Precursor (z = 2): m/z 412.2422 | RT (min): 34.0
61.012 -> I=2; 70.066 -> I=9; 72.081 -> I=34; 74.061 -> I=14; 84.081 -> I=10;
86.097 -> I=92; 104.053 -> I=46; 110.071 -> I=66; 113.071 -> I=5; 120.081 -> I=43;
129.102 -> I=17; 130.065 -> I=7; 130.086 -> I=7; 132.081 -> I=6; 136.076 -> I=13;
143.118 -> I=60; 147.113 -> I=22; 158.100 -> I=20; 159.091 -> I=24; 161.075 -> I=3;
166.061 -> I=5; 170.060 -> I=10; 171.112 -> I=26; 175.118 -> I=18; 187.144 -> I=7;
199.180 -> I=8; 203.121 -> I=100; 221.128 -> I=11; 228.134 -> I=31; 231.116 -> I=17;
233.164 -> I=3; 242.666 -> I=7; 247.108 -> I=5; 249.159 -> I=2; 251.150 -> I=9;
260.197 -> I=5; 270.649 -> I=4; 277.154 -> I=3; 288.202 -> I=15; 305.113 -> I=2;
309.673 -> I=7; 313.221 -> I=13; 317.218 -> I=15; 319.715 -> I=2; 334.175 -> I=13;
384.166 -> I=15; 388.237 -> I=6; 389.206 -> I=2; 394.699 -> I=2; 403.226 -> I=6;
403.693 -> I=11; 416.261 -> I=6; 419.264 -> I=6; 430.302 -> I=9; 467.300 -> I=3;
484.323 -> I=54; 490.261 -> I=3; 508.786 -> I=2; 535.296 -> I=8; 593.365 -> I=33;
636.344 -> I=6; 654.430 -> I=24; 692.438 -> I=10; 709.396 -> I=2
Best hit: MVYLGIK
Probability: 99%
Mods: none
Theoretical neutral mass: 822.4673 Da
Error: +3.0 ppm
Share of listed intensity explained: 42%
Bond coverage: 6 of 6
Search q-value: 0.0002
From protein: Coatomer subunit gamma (PSYICH_LOCUS15667, A0A9P0DBH8)
Protein positions: 87-93
Species: Psylliodes chrysocephalus
Neutral mass: 822.470 Da
Marked peaks: 72.08 is immonium V, 84.08 is immonium K-NH3, 86.10 is immonium L/I, 104.05 is immonium M, 129.10 is y1-H2O, 130.09 is y1-NH3, 136.08 is immonium Y, 147.11 is y1, 203.12 is a2, 231.12 is b2, 260.20 is y2, 317.22 is y3, 334.18 is int. YLG, 430.30 is y4, 593.37 is y5, 692.44 is y6

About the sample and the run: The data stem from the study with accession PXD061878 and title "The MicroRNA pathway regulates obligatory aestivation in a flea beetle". Sample from Psylliodes chrysocephalus. The proteins underwent trypsin digestion. Fragment spectra were generated by HCD and measured on Q Exactive.